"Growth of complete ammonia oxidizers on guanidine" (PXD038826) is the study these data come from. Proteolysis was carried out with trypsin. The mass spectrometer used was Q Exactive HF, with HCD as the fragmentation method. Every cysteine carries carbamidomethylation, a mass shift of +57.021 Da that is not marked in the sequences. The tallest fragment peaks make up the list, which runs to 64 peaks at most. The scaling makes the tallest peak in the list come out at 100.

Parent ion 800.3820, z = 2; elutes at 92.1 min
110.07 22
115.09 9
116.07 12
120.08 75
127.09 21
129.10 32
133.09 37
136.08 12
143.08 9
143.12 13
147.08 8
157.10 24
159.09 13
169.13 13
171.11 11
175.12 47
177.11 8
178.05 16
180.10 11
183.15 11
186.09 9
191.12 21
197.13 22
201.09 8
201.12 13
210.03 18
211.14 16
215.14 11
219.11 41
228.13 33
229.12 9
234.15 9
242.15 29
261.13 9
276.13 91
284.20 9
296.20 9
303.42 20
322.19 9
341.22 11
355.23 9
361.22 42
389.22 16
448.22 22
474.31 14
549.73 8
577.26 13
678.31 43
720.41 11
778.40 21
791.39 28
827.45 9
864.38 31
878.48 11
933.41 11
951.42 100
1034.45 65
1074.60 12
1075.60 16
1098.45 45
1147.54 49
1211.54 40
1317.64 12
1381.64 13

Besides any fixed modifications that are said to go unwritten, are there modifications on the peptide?
Yes, specifically oxidation on M6.

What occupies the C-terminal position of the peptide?
R, arginine.

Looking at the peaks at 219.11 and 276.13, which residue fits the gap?
Gap of 57.02 observed, consistent with residue mass 57.02 for glycine (G).

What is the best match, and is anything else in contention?
FAGLLM[Oxidation]SWTESGER
Certainty: 99%

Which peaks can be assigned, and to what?
175.12  y1
448.22  y4
577.26  y5
678.31  y6
864.38  y7
951.42  y8
1098.45  y9
549.73  y9(2+)
1211.54  y10
1381.64  y12
219.11  b2
276.13  b3
389.22  b4
933.41  y8-H2O
1034.45  y9-CH4SO
1147.54  y10-CH4SO
1317.64  y12-CH4SO
191.12  a2
361.22  a4
143.12  GL-CO internal
171.11  GL internal
242.15  AGL internal
261.13  LM[Oxidation] internal
284.20  GLL internal
355.23  AGLL internal
120.08  immonium F
159.09  immonium W

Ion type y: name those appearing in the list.
y1, y4, y5, y6, y7, y8, y9, y10 and y12.